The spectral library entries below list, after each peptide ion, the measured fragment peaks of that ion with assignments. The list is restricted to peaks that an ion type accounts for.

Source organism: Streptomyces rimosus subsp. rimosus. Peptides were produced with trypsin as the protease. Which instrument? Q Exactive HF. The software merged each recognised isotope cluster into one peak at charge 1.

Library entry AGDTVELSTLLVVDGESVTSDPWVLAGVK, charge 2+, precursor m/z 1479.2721
284.139|0.04 = int(PW)
303.205|0.07 = y3
345.141|0.04 = b4
374.242|0.13 = y4
383.208|0.06 = int(PWV)
426.199|0.05 = b5-H2O
444.209|0.04 = b5
487.326|0.18 = y5
555.240|0.05 = b6-H2O
573.254|0.10 = b6
586.393|0.08 = y6
668.323|0.08 = b7-H2O
686.335|0.22 = b7
755.362|0.03 = b8-H2O
773.369|0.06 = b8
856.404|0.13 = b9-H2O
869.528|1.00 = y8
874.421|0.05 = b9
969.491|0.27 = b10-H2O
984.569|0.05 = y9
987.505|0.09 = b10
1071.592|0.11 = y10
1082.579|0.08 = b11-H2O
1100.584|0.09 = b11
1172.640|0.19 = y11
1181.642|0.04 = b12-H2O
1199.645|0.06 = b12
1271.694|0.03 = y12
1358.739|0.15 = y13
1544.797|0.33 = y15
1659.838|0.11 = y16
1758.895|0.47 = y17
1857.966|0.24 = y18
1971.066|0.06 = y19
2272.200|0.09 = y22
Probability: 99%

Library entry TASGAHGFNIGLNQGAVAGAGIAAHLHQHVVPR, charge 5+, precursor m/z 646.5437
228.135|0.12 = int(NI)
243.107|0.07 = int(NQ)
257.124|0.04 = int(QGA)
272.172|0.11 = y2
285.156|0.03 = int(NIG)
371.241|0.07 = y3
470.305|0.04 = y4
607.371|0.07 = y5
729.330|0.03 = b8
735.428|0.07 = y6
843.373|0.24 = b9
872.488|0.21 = y7
928.463|0.06 = a10
956.458|0.13 = b10
985.573|0.12 = y8
995.464|0.05 = b11-H2O
1013.481|0.34 = b11
1122.631|0.20 = y9
1126.567|0.14 = b12
1193.664|0.06 = y10
1264.702|0.45 = y11
1368.664|0.04 = b14
1377.800|0.05 = y12
1408.670|0.08 = b15-NH3
1425.685|0.07 = b15
1434.810|0.41 = y13
1505.845|0.14 = y14
1562.869|0.80 = y15
1633.905|1.00 = y16
1732.975|0.24 = y17
1804.003|0.09 = y18
1861.034|0.19 = y19
Probability: 99%

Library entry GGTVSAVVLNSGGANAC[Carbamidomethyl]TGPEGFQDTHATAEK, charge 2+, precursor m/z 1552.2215
216.099|0.07 = b3
258.145|0.11 = y2-H2O
297.157|0.13 = b4-H2O
315.167|0.13 = b4
347.194|0.09 = y3
357.214|0.14 = int(VSAV)
384.189|0.07 = b5-H2O
448.242|0.24 = y4
455.226|0.48 = b6-H2O
473.237|0.33 = b6
519.279|0.31 = y5
544.309|0.08 = a7
554.296|0.73 = b7-H2O
572.306|0.51 = b7
653.362|0.43 = b8-H2O
656.338|0.20 = y6
671.374|0.30 = b8
757.387|0.59 = y7
766.450|0.18 = b9-H2O
872.414|0.28 = y8
1000.476|0.14 = y9
1147.539|0.10 = y10
1204.561|0.62 = y11
1266.588|0.13 = y25++
1430.661|0.45 = y13
1469.677|0.10 = y14-H2O
1487.682|0.77 = y14
1588.725|0.49 = y15
1748.765|0.48 = y16
1819.795|0.37 = y17
2004.877|0.19 = y19
2061.906|0.18 = y20
2118.936|0.31 = y21
2205.955|0.94 = y22
2320.007|1.00 = y23
Probability: 99%

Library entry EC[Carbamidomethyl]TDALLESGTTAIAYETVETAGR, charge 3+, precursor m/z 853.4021
185.129|0.05 = int(AL)
201.123|0.04 = int(TV)
207.114|0.05 = int(AY-CO)
232.141|0.10 = y2
235.108|0.04 = int(AY)
243.134|0.04 = int(LE)
272.071|0.10 = b2-H2O
288.119|0.05 = int(TDA)
290.081|0.08 = b2
293.113|0.04 = int(YE)
300.155|0.04 = int(DAL)
303.178|0.08 = y3
404.226|0.21 = y4
448.150|0.04 = int(C[Carbamidomethyl]TDA)
488.146|0.21 = b4-H2O
533.270|0.31 = y5
559.183|0.27 = b5-H2O
577.194|0.08 = b5
632.338|0.25 = y6
672.265|0.15 = b6-H2O
690.276|0.18 = b6
715.371|0.04 = y7-H2O
733.385|0.49 = y7
785.350|0.07 = b7-H2O
803.362|0.14 = b7
862.428|0.48 = y8
932.404|0.12 = b8
1007.479|0.07 = y9-H2O
1025.492|0.96 = y9
1078.515|0.10 = y10-H2O
1096.530|1.00 = y10
1209.614|0.49 = y11
1280.651|0.19 = y12
1331.585|0.08 = b13-H2O
1349.594|0.03 = b13
1381.703|0.08 = y13
Probability: 99%

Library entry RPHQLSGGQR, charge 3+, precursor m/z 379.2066
84.045|0.15 = Imm-Q-NH3
86.097|0.16 = Imm-L/I
101.071|0.37 = Imm-Q
110.072|1.00 = Imm-H
175.119|0.27 = y1
254.161|0.25 = b2
260.143|0.22 = b4++
391.221|0.29 = b3
417.223|0.20 = y4
504.253|0.55 = y5
519.278|0.08 = b4
617.344|0.16 = y6
Probability: 99%

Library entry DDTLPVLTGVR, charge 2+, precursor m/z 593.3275
86.097|0.61 = Imm-L/I
158.093|0.04 = y1-NH3
175.119|0.38 = y1
231.062|0.14 = b2
258.145|0.10 = int(TGV)
304.114|0.04 = a3
314.099|0.26 = b3-H2O
332.109|0.20 = b3
432.259|0.06 = y4
545.341|0.09 = y5
644.411|0.08 = y6
741.462|1.00 = y7
Probability: 99%